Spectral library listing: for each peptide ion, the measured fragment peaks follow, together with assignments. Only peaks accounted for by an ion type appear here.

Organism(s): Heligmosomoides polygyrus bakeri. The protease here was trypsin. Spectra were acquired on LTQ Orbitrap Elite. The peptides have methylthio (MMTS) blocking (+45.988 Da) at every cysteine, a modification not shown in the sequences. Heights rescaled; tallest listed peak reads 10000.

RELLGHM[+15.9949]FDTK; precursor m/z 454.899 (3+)
558.269  10000 (b9++)
248.160  9872 (y2)
433.565  5675 (prec-CH4SO+++)
110.070  5043 (imm H)
353.703  5041 (b6++)
569.341  4854 (b5)
120.080  4164 (imm F)
427.221  3888 (b7++)
706.399  1650 (b6)
399.237  1355 (b3)
593.292  1329 (y5-CH4SO)
173.093  1117 (y3-H2O++)
510.256  1107 (y4)
512.325  934 (b4)
286.149  711 (b2)
102.056  668 (imm E)
410.137  613 (int(M[+15.9949]FD))
500.760  609 (b8++)
381.224  481 (b3-H2O)
104.052  377 (imm M)
Confidence in the match: confident, 99%

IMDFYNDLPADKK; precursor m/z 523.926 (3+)
558.325  10000 (y5)
217.136  5425 (a2)
900.476  2693 (y8)
279.666  2585 (y5++)
136.075  2520 (imm Y)
663.324  2480 (y11++)
235.108  2456 (int(DF-CO))
275.207  2212 (y2)
728.844  2203 (y12++)
1063.542  1696 (y9)
412.219  1693 (int(PADK))
263.104  1544 (int(DF))
671.402  1534 (y6)
247.077  1396 (int(MD))
532.276  1371 (y9++)
360.160  1356 (b3)
284.125  1307 (int(PAD))
605.810  1298 (y10++)
120.080  1260 (imm F)
245.130  1194 (b2)
507.234  939 (b4)
461.265  925 (y4)
129.101  791 (y1-H2O)
147.110  756 (y1)
479.233  717 (a4)
390.235  706 (y3)
426.166  614 (int(DFY))
883.453  534 (y8-NH3)
230.078  508 (int(ND))
278.113  466 (int(YN))
1046.519  428 (y9-NH3)
311.140  388 (int(FY))
104.052  388 (imm M)
784.337  323 (b6)
270.661  317 (y5-H2O++)
720.337  305 (y12-NH3++)
130.084  284 (y1-NH3)
450.737  280 (y8++)
1210.610  275 (y10)
343.162  235 (int(NDL))
315.167  218 (int(ADK))
597.296  210 (y10-NH3++)
1325.646  207 (y11)
Confidence in the match: confident, 99%

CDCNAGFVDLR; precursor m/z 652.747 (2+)
706.388  10000 (y6)
288.203  7432 (y2)
265.031  5391 (b2)
777.425  4431 (y7)
122.009  2612 (a1)
891.469  2502 (y8)
237.036  2415 (a2)
649.368  2207 (y5)
1040.465  1647 (y9)
175.119  1493 (y1)
599.109  1052 (b5)
1023.439  833 (y9-NH3)
414.028  652 (b3)
874.444  630 (y8-NH3)
528.071  611 (b4)
120.080  580 (imm F)
379.074  515 (int(DCN))
335.084  512 (int(CNA))
450.112  471 (int(DCNA))
158.092  361 (y1-NH3)
1155.488  342 (y10)
582.083  324 (b5-NH3)
1138.465  288 (y10-NH3)
229.117  144 (int(DL))
Confidence in the match: confident, 99%

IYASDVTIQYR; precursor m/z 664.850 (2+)
1052.536  10000 (y9)
249.159  7676 (a2)
981.500  5054 (y8)
277.154  4880 (b2)
136.075  3799 (imm Y)
680.372  2717 (y5)
894.469  1943 (y7)
779.442  1848 (y6)
1215.598  1703 (y10)
466.242  870 (y3)
579.327  824 (y4)
235.107  699 (int(YA))
207.112  591 (int(YA-CO))
338.182  383 (y2)
437.166  340 (int(YASD))
550.250  316 (b5)
Confidence in the match: fairly confident, 90%

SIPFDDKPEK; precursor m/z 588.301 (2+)
488.244  10000 (y8++)
173.128  2678 (a2)
975.480  2253 (y8)
878.428  905 (y7)
731.360  786 (y6)
217.134  588 (int(PF-CO))
201.124  569 (b2)
479.239  551 (y8-H2O++)
603.279  528 (int(PFDDK))
501.302  349 (y4)
373.209  339 (y3)
245.129  323 (int(PF))
475.184  306 (int(PFDD))
616.333  203 (y5)
360.156  195 (int(PFD))
147.113  156 (y1)
439.718  138 (y7++)
Confidence in the match: confident, 99%

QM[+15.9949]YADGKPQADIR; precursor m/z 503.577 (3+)
699.379  10000 (y6)
288.203  8960 (y2)
497.573  5518 (prec-H2O+++)
617.315  4902 (y11++)
259.076  4236 (b2-NH3)
535.784  3826 (y10++)
500.265  3455 (y9++)
136.075  3354 (imm Y)
442.752  2389 (y8++)
186.123  2119 (int(GK))
422.139  1470 (b3-NH3)
412.180  1287 (int(PQAD))
474.268  1160 (y4)
607.223  964 (b5-H2O)
175.117  917 (y1)
301.150  772 (int(DGK))
101.070  574 (a1)
792.333  559 (b7-H2O)
341.680  531 (y6-NH3++)
999.523  413 (y9)
212.104  398 (b2-CH4SO)
690.832  397 (y12++)
407.156  341 (int(YADG))
884.492  281 (y8)
372.188  266 (int(ADGK))
526.781  231 (y10-H2O++)
585.297  205 (y5-NH3)
297.158  164 (int(PQA))
Confidence in the match: confident, 99%